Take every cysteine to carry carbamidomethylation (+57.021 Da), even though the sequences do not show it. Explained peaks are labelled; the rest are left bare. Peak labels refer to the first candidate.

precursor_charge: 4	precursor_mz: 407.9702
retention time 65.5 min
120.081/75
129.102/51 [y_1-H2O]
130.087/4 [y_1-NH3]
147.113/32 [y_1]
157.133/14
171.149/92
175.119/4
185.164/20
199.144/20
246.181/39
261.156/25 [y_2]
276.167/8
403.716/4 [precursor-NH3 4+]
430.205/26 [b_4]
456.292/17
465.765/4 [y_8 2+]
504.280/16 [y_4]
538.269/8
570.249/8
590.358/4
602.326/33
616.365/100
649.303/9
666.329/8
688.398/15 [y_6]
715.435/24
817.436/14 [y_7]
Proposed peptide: SERGPTAIEAIKDNK (prob. 99%)
Modified residues: none
Molecular formula: C68H117N21O25
Calculated mass: 1627.8529 Da
Explained intensity: 28%
Protein's organism: Pseudomonas putida
Precursor neutral mass: 1627.852 Da
Order taken from the database: S1-G4, P5-A7, A10-I11, K12-D13

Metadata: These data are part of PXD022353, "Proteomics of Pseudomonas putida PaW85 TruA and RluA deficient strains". Species sampled: Pseudomonas putida KT2440. Sample details: strain: PaW85 (KT2440 isogenic); material: whole cells; genotype: truA deletion; medium: M9 glucose + casamino acids; time: mid-log phase. Cleaved with trypsin. Note that the instrument was LTQ Orbitrap XL.